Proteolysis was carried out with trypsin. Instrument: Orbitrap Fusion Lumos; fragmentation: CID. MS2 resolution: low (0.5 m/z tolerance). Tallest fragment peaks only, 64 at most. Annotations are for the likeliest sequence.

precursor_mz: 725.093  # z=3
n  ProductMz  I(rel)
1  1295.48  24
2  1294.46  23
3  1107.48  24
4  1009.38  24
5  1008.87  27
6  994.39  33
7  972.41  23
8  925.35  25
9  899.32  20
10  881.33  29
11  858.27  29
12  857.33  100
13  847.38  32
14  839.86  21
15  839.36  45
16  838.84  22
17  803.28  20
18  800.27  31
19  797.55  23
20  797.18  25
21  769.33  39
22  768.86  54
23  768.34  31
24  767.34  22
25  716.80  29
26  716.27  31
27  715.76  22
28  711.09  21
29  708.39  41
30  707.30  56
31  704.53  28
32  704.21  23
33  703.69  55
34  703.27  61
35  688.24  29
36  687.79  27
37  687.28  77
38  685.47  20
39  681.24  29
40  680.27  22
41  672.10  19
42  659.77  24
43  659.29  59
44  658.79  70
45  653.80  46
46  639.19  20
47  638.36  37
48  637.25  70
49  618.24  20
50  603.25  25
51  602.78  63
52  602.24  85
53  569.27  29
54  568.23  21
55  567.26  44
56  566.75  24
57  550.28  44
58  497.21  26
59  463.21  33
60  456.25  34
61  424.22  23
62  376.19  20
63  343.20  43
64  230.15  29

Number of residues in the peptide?
Residues: 14.

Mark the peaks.
376.19 → y1
463.21 → y2
550.28 → y3
637.25 → y4
800.27 → y5
857.33 → y6
847.38 → b3
424.22 → b3++
567.26 → b6++
602.24 → b7++
658.79 → b8++
687.28 → b9++
768.86 → b10++
899.32 → b13++
638.36 → y4 M+1
858.27 → y6 M+1

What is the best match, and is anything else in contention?
#1 [TMT6plex]-K[TMT6plex]FLPGMAIGYSSSK[TMT6plex]: 0.99

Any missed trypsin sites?
Missed cleavages: 1; C-terminal to K1.